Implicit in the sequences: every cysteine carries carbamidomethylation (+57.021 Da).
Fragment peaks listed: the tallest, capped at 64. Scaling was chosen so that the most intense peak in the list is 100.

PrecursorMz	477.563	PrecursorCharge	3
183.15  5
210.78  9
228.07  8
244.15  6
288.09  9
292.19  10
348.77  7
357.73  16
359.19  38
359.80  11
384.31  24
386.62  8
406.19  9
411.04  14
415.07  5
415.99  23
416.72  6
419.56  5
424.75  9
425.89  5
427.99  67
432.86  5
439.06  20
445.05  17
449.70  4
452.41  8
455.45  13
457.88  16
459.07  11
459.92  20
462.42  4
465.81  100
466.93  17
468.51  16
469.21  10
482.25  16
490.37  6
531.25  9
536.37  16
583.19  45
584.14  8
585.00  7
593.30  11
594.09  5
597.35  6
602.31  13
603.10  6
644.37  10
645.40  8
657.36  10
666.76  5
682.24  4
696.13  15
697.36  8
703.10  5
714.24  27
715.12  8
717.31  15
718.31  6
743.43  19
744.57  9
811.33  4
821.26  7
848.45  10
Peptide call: VKLNFDMTAS(ph)PK (99%)
Molecular formula: C60H100N15O21PS
Matched intensity: 31%
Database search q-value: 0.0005
Fragment annotation:
  583.19 y5
  359.19 b6++
  714.24 y6
  445.05 parent-H3PO4+++
  482.25 y4
  357.73 y6++
  717.31 b6
  411.04 y3
  602.31 b5 or y10++
  848.45 b7
  292.19 y5++
  424.75 b7++
  584.14 y5 isotope
  228.07 b2
  715.12 y6 isotope
  244.15 y2
  718.31 b6 isotope
  415.07 y7++

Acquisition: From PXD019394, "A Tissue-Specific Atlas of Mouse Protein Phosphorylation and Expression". The sample analysed here came from Mus musculus. Recorded for this sample: run type: fraction series; material: testis; extract: phosphopeptides, SCX-IMAC enrichment; fraction: 10. The proteins had been digested by trypsin. Mass spectrometer LTQ Orbitrap, fragmentation CID. Fragment tolerance: 0.5 m/z.